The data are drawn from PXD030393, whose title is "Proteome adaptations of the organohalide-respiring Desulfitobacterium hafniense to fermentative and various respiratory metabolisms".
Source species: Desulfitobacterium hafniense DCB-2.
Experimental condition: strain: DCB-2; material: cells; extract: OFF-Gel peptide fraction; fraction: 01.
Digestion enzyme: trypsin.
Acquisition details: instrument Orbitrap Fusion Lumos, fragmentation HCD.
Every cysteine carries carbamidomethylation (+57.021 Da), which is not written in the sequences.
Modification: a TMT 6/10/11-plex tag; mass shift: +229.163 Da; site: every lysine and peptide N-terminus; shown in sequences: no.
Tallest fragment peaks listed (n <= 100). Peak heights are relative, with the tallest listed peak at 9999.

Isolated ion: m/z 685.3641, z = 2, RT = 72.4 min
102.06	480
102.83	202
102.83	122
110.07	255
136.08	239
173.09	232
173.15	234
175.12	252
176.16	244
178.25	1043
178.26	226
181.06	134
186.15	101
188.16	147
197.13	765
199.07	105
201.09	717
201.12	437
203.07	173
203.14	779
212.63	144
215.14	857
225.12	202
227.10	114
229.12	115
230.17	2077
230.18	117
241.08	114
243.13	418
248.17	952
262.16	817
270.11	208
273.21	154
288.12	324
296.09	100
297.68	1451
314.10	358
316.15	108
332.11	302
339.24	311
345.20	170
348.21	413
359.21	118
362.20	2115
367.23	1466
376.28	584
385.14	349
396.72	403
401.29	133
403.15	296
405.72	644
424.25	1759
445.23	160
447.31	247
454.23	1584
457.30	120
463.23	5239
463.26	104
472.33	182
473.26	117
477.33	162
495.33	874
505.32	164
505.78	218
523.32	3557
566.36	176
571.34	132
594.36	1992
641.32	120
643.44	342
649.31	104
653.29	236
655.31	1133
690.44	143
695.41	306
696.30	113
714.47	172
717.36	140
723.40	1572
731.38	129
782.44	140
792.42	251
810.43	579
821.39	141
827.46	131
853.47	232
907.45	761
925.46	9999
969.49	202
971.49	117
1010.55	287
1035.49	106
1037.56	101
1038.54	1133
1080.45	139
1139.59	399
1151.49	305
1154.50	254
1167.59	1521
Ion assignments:
mz,ion
203.14,y2 +IA
367.23,b1 +H
424.25,b2 +G
523.32,b3 +V
594.36,b4 +A
723.40,b5 +E
362.20,b5^2
810.43,b6 +S
405.72,b6^2
925.46,b7 +D
463.23,b7^2
1038.54,b8 +I
1167.59,b9 +E
792.42,b6-18
396.72,b6-18^2
907.45,b7-18
454.23,b7-18^2
339.24,a1
495.33,a3
566.36,a4
695.41,a5
782.44,a6
1010.55,a8
1139.59,a9
173.09,int AE-28
201.09,int AE
201.12,int DI-28
203.07,int SD
215.14,int IE-28
225.12,int IE-18
229.12,int DI
243.13,int IE
270.11,int AES-18
288.12,int AES
314.10,int ESD-18
316.15,int SDI
332.11,int ESD
403.15,int AESD
102.06,E immonium
110.07,H immonium
230.17,intact tag
Best hit: HGVAESDIEIA, confident, 99%
Modifications: only the fixed ones; Theoretical neutral mass: 1368.7088 Da; Bond coverage: 9 of 10; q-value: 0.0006; Organism: Desulfitobacterium hafniense; Neutral mass: 1368.714 Da